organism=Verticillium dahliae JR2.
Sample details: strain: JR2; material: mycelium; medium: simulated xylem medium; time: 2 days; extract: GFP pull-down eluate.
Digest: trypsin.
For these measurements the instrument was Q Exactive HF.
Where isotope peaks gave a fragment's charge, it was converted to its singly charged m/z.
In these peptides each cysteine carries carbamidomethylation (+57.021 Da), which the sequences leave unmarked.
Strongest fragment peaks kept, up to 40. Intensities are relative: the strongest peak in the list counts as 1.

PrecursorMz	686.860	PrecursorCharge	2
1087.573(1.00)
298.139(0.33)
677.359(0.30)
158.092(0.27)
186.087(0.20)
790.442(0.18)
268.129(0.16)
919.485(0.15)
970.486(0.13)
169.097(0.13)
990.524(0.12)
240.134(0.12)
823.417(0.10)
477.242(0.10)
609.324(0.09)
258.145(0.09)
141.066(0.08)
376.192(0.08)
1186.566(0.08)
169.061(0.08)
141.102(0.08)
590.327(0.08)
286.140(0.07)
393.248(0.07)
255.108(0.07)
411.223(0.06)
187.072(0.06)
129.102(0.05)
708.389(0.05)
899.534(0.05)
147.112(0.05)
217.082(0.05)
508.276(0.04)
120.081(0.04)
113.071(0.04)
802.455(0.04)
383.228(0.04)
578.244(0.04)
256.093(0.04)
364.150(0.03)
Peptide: (ac)-GSVPAEISLTGSGR [0.99]
Modifications: acetylation on the N-terminus | Elemental formula: C57H97N17O22 | Intensity explained: 69% | Cleavages seen: 9 of 13 | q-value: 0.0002 | Source protein: 3-oxoacyl-[acyl-carrier-protein] reductase (BJF96_g6287, A0A366NFM8) | Location: 2-15 | Order not shown by the fragments: G1-S2, G11-R14
Annotated peaks:
141.102: int(PA-CO)
158.092: y1-NH3
169.061: b2-H2O
169.097: int(PA)
187.072: b2
258.145: a3
268.129: b3-H2O
286.140: b3
298.139: int(PAE)
376.192: y4
411.223: int(PAEI)
477.242: y5
590.327: y6
677.359: y7
790.442: y8
919.485: y9
990.524: y10
1087.573: y11